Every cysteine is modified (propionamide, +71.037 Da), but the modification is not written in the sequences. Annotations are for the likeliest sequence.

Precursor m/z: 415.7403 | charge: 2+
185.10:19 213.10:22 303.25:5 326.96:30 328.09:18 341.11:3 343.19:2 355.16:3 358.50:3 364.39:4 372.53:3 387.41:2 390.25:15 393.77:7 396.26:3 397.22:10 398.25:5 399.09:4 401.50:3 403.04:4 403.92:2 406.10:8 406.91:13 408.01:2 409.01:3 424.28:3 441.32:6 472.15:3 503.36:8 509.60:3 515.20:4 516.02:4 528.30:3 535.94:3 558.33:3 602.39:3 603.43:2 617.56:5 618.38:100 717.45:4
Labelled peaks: 303.25 is y3 +AGR; 390.25 is y4 +S; 503.36 is y5 +I; 618.38 is y6 +D; 717.45 is y7 +V; 213.10 is b2 +IV; 441.32 is b4 +DI; 528.30 is b5 +S; 185.10 is a2; 406.91 is precursor-18^2
Proposed sequence: IVDISAGR
Match probability: 0.99
Precursor error: +0.3 ppm
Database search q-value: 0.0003
Precursor neutral mass: 829.466 Da
Order not shown by the fragments: A6-R8

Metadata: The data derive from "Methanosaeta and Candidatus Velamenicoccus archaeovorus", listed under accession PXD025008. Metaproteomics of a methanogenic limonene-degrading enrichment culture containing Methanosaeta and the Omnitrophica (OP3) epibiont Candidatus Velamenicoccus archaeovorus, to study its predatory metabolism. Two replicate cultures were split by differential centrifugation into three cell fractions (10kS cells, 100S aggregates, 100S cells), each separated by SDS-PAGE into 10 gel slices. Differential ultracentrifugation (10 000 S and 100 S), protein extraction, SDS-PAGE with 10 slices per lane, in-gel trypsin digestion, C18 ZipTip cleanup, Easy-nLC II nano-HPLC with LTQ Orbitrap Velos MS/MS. Sample conditions: run type: fraction series; organism: Methanosaeta and Candidatus Velamenicoccus archaeovorus (enrichment culture); material: cells; medium: methanogenic medium with limonene as carbon source; fraction: gel slice 02. Protein cleavage by trypsin. Precursors were fragmented using CID; instrument: LTQ Orbitrap Velos. Fragments were measured at unit resolution, so match them within 0.5 m/z.